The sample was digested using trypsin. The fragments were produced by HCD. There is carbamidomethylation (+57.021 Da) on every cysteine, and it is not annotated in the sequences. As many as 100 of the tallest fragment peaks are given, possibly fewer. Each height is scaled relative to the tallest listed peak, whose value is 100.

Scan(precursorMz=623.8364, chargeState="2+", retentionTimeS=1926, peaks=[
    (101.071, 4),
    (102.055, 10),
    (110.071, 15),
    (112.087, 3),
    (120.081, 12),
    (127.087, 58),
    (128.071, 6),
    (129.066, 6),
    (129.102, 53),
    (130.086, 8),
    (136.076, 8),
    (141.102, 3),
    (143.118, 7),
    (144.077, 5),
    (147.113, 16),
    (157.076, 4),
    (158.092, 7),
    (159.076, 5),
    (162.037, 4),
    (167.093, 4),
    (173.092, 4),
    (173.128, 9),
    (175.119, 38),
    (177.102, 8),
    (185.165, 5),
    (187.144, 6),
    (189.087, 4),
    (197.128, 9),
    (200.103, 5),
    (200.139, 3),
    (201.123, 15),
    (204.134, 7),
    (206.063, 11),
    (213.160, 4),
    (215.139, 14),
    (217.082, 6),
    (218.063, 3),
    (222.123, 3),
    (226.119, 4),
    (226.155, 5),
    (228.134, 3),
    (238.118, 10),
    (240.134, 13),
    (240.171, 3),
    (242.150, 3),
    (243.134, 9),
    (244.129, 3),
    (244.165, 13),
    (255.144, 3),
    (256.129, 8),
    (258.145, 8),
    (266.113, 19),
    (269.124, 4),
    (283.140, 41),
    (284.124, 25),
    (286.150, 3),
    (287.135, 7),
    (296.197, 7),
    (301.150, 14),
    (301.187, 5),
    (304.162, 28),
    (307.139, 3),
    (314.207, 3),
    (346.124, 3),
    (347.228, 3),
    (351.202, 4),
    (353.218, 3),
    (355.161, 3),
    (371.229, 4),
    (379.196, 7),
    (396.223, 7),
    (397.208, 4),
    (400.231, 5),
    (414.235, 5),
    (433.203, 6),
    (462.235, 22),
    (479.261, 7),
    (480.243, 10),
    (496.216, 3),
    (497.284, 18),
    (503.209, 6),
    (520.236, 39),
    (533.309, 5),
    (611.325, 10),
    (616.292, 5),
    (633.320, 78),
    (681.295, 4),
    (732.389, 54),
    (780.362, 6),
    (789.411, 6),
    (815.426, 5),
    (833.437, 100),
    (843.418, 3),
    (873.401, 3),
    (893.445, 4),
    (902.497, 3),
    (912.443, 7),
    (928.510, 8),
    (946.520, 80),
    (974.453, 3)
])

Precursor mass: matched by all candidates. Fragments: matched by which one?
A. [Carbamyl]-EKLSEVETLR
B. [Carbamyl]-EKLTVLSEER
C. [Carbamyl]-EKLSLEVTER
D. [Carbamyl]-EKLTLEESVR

Answer: B

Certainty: confident
Matched peaks: 102.055 (E immonium), 112.087 (R-NH3 immonium), 158.092 (y1-NH3), 173.128 (internal TV-CO), 175.119 (y1), 185.165 (internal VL-CO), 187.144 (internal LT-CO), 189.087 (internal SE-CO), 197.128 (internal LT-H2O), 201.123 (internal TV), 213.160 (internal VL), 215.139 (internal LT), 217.082 (internal SE), 283.140 (b2-H2O), 284.124 (b2-NH3), 286.150 (y2-H2O), 287.135 (y2-NH3), 296.197 (internal LTV-H2O), 301.150 (b2), 304.162 (y2), 314.207 (internal LTV), 346.124 (internal SEE), 396.223 (b3-H2O), 397.208 (b3-NH3), 414.235 (b3), 433.203 (y3), 503.209 (y4-NH3), 520.236 (y4), 616.292 (y5-NH3), 633.320 (y5), 732.389 (y6), 815.426 (y7-H2O), 833.437 (y7), 928.510 (y8-H2O), 946.520 (y8)